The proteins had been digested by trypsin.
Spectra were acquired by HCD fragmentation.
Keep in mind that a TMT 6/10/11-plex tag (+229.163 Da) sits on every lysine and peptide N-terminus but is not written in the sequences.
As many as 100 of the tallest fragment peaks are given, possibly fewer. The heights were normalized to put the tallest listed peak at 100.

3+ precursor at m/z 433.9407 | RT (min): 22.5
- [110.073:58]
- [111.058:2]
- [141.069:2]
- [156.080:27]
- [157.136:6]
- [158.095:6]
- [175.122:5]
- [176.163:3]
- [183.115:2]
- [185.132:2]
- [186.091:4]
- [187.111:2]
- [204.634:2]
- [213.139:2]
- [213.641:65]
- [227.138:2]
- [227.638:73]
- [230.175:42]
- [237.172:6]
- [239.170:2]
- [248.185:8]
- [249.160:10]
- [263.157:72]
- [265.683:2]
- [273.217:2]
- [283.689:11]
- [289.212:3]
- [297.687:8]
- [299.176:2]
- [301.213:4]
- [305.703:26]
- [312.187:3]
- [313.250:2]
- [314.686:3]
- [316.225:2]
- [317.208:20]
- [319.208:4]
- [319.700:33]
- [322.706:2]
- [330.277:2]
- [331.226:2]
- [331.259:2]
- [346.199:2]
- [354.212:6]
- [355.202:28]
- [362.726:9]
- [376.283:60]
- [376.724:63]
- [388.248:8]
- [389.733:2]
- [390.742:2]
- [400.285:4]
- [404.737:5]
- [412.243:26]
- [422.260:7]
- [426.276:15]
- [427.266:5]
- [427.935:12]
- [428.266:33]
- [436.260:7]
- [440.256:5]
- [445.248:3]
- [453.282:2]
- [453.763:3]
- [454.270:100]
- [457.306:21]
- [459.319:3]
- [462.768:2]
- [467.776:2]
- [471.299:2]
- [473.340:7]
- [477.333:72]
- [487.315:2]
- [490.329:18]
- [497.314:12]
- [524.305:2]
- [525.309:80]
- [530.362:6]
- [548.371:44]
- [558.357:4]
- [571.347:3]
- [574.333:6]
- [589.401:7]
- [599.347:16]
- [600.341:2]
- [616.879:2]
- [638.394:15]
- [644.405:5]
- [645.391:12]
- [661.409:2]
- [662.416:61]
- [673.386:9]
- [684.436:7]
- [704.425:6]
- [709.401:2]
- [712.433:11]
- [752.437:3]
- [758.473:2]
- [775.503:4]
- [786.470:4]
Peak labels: imm H (110.07); b2²⁺ (227.64); cleaved tag (230.18); y2²⁺ (239.17); b3²⁺ (263.16); y3-H2O²⁺ (265.68); a1 (289.21); internal ALN (299.18); b1 (317.21); b4²⁺ (319.70); y4-H2O²⁺ (322.71); y1 (376.28); b5²⁺ (376.72); b6²⁺ (412.24); a2 (426.28); precursor-H2O³⁺ (427.94); precursor-NH3³⁺ (428.27); b2-H2O (436.26); b7-H2O²⁺ (453.76); b2 (454.27); y2-H2O (459.32); b7²⁺ (462.77); y2 (477.33); a3 (497.31); b3 (525.31); y3-H2O (530.36); y3 (548.37); b4 (638.39); y4-H2O (644.41); y4-NH3 (645.39); y4 (662.42); b5 (752.44); y5-NH3 (758.47); y5 (775.50)
Match: SHALNATK (0.90)
Modifications: only the fixed ones | Molecular formula: C51[13C]8H100N14[15N]2O16 | Calculated mass: 1298.7712 Da | Matched intensity: 68% | Neutral mass: 1298.800 Da